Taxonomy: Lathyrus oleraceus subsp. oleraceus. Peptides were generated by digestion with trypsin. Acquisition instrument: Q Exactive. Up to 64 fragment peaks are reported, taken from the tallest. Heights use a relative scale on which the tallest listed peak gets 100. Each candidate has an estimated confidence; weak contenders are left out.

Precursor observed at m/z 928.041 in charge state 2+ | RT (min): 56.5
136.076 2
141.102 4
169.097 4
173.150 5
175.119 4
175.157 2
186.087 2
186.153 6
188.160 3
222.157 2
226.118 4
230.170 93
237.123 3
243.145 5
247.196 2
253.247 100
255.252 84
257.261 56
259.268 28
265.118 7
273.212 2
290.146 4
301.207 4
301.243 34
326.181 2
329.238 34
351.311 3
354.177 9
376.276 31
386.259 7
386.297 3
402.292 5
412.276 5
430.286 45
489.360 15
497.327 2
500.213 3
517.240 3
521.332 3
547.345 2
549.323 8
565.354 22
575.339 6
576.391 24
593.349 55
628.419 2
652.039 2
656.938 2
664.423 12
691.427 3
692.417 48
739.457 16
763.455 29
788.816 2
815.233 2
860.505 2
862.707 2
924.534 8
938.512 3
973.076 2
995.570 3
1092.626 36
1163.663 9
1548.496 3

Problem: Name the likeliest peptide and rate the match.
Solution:
#1 (tmt)-VTYVAPAGQYSLK(tmt), 0.99

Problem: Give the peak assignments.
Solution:
- cleaved tag, 230.17
- b3, 593.35
- b4, 692.42
- b2, 430.29
- y8, 1092.63
- b1, 329.24
- a1, 301.24
- y1, 376.28
- b5, 763.46
- y3, 576.39
- a3, 565.35
- y4, 739.46
- y2, 489.36
- a4, 664.42
- internal-PAGQ, 354.18
- y9, 1163.66
- y6, 924.53
- internal-TY, 265.12
- b3-18, 575.34
- b2-18, 412.28
- a2, 402.29
- internal-AP-28, 141.10
- internal-PAG, 226.12
- internal-AP, 169.10
- y7, 995.57
- internal-TY-28, 237.12
- internal-PAGQY, 517.24
- Imm-Y, 136.08
- b6, 860.51
- internal-GQ, 186.09

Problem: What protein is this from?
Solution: V-type proton ATPase catalytic subunit A (KIW84_076861, A0A9D4VYX9, Pisum sativum), residues 178 to 190.

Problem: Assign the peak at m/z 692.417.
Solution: mz=692.417; ion=b4; description=the first 4 residues (VTYV), charge 1+

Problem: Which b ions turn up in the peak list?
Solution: b1, b2, b3, b4, b5 and b6.

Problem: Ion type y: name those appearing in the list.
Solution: y1, y2, y3, y4, y6, y7, y8 and y9.